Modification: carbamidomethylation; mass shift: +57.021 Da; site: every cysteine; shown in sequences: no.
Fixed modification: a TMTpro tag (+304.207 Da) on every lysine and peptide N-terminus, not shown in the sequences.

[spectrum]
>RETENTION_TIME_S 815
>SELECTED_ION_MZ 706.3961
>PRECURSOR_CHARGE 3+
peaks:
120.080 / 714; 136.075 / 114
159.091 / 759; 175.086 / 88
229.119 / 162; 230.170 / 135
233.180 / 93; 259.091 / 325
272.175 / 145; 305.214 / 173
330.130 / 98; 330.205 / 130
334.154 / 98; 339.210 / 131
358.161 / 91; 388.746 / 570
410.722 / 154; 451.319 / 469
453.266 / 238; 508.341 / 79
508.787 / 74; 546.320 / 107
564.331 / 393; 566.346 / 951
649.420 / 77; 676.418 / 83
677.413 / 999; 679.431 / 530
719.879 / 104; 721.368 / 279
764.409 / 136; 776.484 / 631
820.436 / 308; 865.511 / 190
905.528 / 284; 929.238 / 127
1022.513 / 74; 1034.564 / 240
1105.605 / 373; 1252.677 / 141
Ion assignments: 451.319 is y(1)+ +K, 566.346 is y(2)+ +D, 679.431 is y(3)+ +I, 865.511 is y(4)+ +W, 564.331 is b(3)+ +TGT, 677.413 is b(4)+ +L, 776.484 is b(5)+ +V, 905.528 is b(6)+ +E, 1034.564 is b(7)+ +E, 1105.605 is b(8)+ +A, 1252.677 is b(9)+ +F, 546.320 is b(3)-H2O+, 649.420 is a(4)+, 229.119 is int(VE), 259.091 is int(EE), 330.130 is int(EEA), 334.154 is int(FW), 358.161 is int(VEE), 120.080 is imm. F, 159.091 is imm. W, 305.214 is whole tag
Putative peptide: TGTLVEEAFWIDK
Chance of being right: 0.99
Elemental formula: C86[13C]14H155N17[15N]4O28
Precursor error: -1.7 ppm
Precursor neutral mass: 2116.166 Da
Order not fixed by the main ion series: T1-T3

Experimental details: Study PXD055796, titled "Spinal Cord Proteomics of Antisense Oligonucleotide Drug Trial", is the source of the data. The material is from Homo sapiens. Digest: trypsin. The measurements used Orbitrap Astral as the mass spectrometer and HCD for fragmentation.